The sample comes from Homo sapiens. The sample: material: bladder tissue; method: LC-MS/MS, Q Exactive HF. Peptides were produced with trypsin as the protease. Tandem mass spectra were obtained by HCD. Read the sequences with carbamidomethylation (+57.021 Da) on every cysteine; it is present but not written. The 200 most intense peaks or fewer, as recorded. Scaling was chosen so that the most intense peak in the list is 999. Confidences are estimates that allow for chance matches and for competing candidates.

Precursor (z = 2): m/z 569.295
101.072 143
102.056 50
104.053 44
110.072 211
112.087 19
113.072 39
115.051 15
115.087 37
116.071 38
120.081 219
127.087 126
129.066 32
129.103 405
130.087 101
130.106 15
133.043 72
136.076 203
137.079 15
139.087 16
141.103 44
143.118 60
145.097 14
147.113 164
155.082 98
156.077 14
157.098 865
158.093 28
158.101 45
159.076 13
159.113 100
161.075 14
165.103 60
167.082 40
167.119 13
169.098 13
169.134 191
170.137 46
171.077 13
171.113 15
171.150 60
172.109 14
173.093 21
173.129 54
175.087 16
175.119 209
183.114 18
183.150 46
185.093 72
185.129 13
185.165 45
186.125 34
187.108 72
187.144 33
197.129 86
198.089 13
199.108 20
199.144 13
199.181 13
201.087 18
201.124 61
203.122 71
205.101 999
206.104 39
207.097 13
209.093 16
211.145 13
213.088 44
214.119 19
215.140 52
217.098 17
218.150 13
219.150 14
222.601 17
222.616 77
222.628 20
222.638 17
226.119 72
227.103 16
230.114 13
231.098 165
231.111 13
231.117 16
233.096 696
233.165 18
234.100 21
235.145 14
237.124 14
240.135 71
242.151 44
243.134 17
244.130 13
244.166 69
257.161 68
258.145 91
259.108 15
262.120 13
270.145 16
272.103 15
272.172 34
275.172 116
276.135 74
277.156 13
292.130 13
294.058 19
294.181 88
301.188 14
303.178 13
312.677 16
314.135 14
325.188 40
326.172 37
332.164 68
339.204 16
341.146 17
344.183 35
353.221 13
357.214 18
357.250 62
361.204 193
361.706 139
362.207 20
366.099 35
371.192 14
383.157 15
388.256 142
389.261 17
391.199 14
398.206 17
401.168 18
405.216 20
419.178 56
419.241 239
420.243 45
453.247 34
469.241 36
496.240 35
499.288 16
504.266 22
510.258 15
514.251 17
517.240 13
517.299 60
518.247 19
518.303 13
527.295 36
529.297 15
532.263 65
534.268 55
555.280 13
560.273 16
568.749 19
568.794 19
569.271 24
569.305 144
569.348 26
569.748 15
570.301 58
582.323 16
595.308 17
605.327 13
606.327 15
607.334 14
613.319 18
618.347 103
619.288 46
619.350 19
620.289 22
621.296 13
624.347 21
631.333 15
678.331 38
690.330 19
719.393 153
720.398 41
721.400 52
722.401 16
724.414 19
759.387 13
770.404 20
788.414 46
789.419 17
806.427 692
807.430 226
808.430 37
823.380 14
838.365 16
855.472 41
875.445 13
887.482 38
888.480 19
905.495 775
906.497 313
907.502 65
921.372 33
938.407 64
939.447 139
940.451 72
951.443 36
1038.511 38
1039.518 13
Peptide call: TMVSTTELQK
Probability correct: 0.99
Not ruled out: n/a
Modified residues: none; Calculated monoisotopic mass: 1136.5747 Da; Intensity explained: 45%; Protein match: Protein mono-ADP-ribosyltransferase PARP4 (PARP4, Q9UKK3); Protein positions: 1109-1118; Species: Homo sapiens
Marked peaks:
imm. Q	101.07
imm. E	102.06
imm. M	104.05
y1-H2O	129.10
y1-NH3	130.09
y1-H2O 13C	130.11
y1	147.11
a2	205.10
a2 13C	206.10
b2	233.10
b2 13C	234.10
y2-H2O	257.16
y2-NH3	258.15
y2	275.17
TEL-H2O internal	326.17
b3	332.16
TEL internal	344.18
ELQ internal	371.19
y3	388.26
y3 13C	389.26
STTE internal	419.18
y8^2	453.25
y4-H2O	499.29
y9-NH3^2	510.26
y4	517.30
y4 13C	518.30
y5	618.35
y5 13C	619.35
y6	719.39
y6 13C	720.40
y7-H2O	788.41
y7-H2O 13C	789.42
y7	806.43
y7 13C	807.43
y7 13C2	808.43
y8-H2O	887.48
y8-H2O 13C	888.48
y8	905.50
y8 13C	906.50
y8 13C2	907.50